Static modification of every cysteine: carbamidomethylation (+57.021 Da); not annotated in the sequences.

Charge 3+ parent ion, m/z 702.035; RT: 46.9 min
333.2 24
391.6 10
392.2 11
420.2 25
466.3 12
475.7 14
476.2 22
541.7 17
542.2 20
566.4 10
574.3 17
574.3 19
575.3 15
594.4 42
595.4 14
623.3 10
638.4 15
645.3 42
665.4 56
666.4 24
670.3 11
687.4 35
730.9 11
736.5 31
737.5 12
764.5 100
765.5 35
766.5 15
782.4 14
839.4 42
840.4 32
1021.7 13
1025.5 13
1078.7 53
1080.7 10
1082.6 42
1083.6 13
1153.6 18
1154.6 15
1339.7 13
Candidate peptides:
#1 RIPVQAVWAGWGHASENPK isolated at M+1 (0.90)
Mods: none | Formula: C96H143N29O25 | Matched intensity: 74% | Backbone bonds with an ion: 11 of 18 | Neutral mass: 2103.083 Da (M+1 peak) | Order not fixed by the main ion series: R1-V4, S15-K19
Peak labels:
333.2 → b(6)++
391.6 → y(7)++
420.2 → y(8)++
466.3 → b(4)
476.2 → b(8)++
542.2 → y(10)++
566.4 → a(5)
574.3 → y(5)
594.4 → b(5)
595.4 → b(5) iso1
645.3 → y(6)
665.4 → b(6)
666.4 → b(6) iso1
670.3 → y(12)++
736.5 → a(7)
764.5 → b(7)
782.4 → y(7)
839.4 → y(8)
1021.7 → b(9)
1025.5 → y(9)
1078.7 → b(10)
1082.6 → y(10)
1083.6 → y(10) iso1
1153.6 → y(11)
1154.6 → y(11) iso1
1339.7 → y(12)

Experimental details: Sample organism: Homo sapiens. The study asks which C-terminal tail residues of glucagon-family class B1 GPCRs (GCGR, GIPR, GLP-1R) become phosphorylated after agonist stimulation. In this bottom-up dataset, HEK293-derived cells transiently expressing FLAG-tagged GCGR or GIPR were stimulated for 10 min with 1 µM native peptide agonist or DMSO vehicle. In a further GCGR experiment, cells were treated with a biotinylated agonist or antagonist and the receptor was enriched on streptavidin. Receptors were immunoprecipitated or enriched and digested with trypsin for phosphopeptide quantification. Experimental condition: strain: FreeStyle 293-F; material: cells; treatment: GIP (1-42); dose: 1 µM; time: 10 min. The protease here was trypsin. Fragment tolerance: 0.5 m/z.